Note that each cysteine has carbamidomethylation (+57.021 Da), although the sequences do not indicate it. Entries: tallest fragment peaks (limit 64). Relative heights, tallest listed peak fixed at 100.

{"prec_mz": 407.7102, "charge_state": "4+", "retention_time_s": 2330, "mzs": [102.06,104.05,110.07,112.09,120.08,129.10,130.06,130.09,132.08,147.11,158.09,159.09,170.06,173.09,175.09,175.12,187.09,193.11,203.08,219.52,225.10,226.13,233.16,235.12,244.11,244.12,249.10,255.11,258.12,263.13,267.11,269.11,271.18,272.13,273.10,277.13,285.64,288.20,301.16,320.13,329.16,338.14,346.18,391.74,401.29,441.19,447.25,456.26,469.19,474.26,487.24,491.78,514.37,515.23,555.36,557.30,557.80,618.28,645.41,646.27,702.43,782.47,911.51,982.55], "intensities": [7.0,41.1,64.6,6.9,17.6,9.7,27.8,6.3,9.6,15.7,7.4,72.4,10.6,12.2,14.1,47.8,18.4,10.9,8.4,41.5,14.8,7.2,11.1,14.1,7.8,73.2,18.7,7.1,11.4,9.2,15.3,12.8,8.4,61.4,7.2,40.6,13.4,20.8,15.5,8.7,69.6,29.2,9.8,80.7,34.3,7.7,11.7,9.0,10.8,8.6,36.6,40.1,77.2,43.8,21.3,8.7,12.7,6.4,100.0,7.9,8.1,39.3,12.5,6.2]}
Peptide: RDGWMAEHMLILR
Confidence: very strong
Elemental formula: C71H114N22O18S2 | Backbone bonds with an ion: 11 of 12 | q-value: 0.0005 | Observed mass: 1626.812 Da | Order taken from the database: R1-D2
What each peak is:
102.06 E immonium
104.05 M immonium
110.07 H immonium
112.09 R-NH3 immonium
158.09 y1-NH3
159.09 W immonium
175.09 MA-CO internal
175.12 y1
203.08 MA internal
249.10 EH-H2O internal
255.11 b2-NH3
258.12 b4(2+)
267.11 EH internal
269.11 HM internal
271.18 y2-NH3
272.13 b2
288.20 y2
301.16 a3
320.13 AEH-H2O internal
329.16 b3
338.14 AEH internal
391.74 y6(2+)
401.29 y3
447.25 y7-H2O(2+)
456.26 y7(2+)
469.19 MAEH internal
487.24 a4
491.78 y8(2+)
514.37 y4
515.23 b4
557.30 y9(2+)
618.28 a5
645.41 y5
646.27 b5
782.47 y6
911.51 y7
982.55 y8

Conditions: The sample: organism: Homo sapiens; material: ancient dental calculus; protein fraction: insoluble (GuHCl). Digested with trypsin.